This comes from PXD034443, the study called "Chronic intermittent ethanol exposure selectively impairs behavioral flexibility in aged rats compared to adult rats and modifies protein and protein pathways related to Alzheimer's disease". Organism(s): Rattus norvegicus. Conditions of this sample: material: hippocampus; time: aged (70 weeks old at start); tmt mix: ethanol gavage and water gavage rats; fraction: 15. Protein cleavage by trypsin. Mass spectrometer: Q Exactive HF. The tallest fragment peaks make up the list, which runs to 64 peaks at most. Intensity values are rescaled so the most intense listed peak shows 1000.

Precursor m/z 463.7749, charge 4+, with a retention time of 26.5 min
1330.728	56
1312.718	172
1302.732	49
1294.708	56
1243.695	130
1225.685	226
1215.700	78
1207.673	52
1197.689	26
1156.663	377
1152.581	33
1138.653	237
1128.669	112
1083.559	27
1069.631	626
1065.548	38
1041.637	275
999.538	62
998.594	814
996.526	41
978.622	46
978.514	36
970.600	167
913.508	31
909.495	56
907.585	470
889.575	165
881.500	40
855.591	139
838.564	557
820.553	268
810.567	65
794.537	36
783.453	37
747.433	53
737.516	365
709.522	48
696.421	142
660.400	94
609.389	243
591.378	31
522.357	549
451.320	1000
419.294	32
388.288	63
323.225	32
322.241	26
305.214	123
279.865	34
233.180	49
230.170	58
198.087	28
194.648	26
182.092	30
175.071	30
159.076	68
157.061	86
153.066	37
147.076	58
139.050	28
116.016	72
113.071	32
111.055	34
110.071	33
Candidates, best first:
#1 (+304.21)-K(+304.21)TC(+57.02)ASSSAK(+304.21) - near certain, 99%
PTMs: a TMTpro tag on the N-terminus, a TMTpro tag on K1, carbamidomethylation on C3 and a TMTpro tag on K9 | Precursor error: -0.0 ppm | Measured neutral mass: 1851.070 Da
What each peak is:
451.32	y1
522.36	y2
609.39	y3
696.42	y4
783.45	y5
737.52	b1
838.56	b2
998.59	b3
1069.63	b4
1156.66	b5
1243.70	b6
1330.73	b7
591.38	y3-H2O
820.55	b2-H2O
1138.65	b5-H2O
1225.69	b6-H2O
1312.72	b7-H2O
709.52	a1
810.57	a2
970.60	a3
1041.64	a4
1128.67	a5
1215.70	a6
1302.73	a7
147.08	internal SS-CO
157.06	internal SS-H2O
159.08	internal AS
175.07	internal SS
305.21	cleaved tag